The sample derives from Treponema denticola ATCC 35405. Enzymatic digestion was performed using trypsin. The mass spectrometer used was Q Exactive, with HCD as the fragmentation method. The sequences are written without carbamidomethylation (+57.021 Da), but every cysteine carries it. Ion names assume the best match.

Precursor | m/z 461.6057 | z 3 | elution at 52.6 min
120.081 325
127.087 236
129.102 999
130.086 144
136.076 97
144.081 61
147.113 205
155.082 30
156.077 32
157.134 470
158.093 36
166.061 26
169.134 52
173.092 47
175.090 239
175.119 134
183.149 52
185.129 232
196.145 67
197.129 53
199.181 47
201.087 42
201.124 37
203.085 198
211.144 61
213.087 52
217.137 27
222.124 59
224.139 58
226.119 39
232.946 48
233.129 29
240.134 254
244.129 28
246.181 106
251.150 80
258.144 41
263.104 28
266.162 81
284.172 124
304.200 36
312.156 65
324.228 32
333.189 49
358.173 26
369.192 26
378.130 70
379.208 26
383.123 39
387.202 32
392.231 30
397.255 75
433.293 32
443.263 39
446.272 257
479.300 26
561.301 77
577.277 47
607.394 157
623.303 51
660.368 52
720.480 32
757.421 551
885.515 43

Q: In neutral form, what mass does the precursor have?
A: 1381.795 Da, calculated as (m/z − 1.00728) × 3.

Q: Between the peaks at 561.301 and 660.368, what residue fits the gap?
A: The gap equals 99.067 and corresponds to valine (V), which has a residue mass of 99.068.

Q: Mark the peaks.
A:
mz,ion
157.134,a2
158.093,y1-NH3
175.119,y1
185.129,b2
312.156,internal PVD
333.189,y3
443.263,y8 2+
446.272,y4
561.301,y5
660.368,y6
757.421,y7
885.515,y8

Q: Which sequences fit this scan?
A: ALLAEKPVDLGTR
Confidence in the match: very strong

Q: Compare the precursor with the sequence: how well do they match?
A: The computed m/z is 461.6049; the error is therefore +1.7 ppm.

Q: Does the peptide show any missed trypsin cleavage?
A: Missed sites: 0.